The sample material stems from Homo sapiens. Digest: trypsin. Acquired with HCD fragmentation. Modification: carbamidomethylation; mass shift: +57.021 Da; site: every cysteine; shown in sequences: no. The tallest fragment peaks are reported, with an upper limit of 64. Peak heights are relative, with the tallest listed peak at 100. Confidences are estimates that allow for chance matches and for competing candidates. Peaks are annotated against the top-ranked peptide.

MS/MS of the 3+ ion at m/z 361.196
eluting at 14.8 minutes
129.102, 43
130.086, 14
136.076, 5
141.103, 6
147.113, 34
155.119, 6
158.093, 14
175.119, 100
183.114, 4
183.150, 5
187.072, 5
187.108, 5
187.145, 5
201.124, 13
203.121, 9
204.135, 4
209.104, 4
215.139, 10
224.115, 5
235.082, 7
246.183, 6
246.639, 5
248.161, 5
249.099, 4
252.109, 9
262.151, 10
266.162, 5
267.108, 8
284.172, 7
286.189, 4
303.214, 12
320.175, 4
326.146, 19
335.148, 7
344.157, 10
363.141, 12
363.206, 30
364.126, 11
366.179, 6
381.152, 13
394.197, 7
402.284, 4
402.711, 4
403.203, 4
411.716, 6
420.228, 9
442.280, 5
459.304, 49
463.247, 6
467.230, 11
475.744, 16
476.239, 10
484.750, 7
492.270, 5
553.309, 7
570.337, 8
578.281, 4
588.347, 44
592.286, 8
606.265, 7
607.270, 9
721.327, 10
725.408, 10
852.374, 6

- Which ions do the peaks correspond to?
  [(175.12, "y1"), (459.30, "y4"), (588.35, "y5"), (363.21, "y6++"), (475.74, "y8-H2O++"), (158.09, "y1-NH3"), (381.15, "internal ENH"), (303.21, "y2"), (363.14, "internal ENH-H2O"), (725.41, "y6"), (476.24, "y8-NH3++"), (215.14, "a2"), (252.11, "internal NH"), (420.23, "y7++"), (267.11, "internal HE"), (570.34, "y5-H2O"), (484.75, "y8++"), (411.72, "y7-NH3++"), (224.12, "internal NH-CO"), (187.07, "internal EG"), (442.28, "y4-NH3"), (402.28, "y3"), (286.19, "y2-NH3"), (249.10, "internal HE-H2O")]

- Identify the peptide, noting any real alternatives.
  - IENHEGVKR, 0.99

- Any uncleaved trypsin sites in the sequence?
  The count is 1, after K8.

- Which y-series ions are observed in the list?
  y1, y2, y3, y4, y5, y6, y7 and y8.

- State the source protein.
  Pyruvate kinase PKLR (PKLR, P30613), residues 314 to 322.